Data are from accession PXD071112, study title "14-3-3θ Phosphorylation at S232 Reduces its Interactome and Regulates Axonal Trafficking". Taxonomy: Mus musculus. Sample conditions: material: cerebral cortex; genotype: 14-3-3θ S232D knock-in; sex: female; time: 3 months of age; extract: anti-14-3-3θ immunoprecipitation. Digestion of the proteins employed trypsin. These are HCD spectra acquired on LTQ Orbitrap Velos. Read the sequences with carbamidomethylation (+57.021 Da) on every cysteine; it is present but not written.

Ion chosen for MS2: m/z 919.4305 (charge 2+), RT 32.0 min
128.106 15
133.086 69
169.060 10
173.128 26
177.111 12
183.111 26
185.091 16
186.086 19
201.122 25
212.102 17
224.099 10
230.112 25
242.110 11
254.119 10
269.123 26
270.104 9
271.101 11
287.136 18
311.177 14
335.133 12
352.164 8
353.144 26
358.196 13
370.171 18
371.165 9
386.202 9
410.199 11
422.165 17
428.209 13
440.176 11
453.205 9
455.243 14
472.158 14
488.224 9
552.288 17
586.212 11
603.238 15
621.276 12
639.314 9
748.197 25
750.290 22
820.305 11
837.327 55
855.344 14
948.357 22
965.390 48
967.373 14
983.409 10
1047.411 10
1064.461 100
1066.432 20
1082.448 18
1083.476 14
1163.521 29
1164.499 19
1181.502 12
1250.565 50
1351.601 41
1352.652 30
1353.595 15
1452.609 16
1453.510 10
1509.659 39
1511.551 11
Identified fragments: -
Interpretation: not identified
Measured neutral mass: 1836.846 Da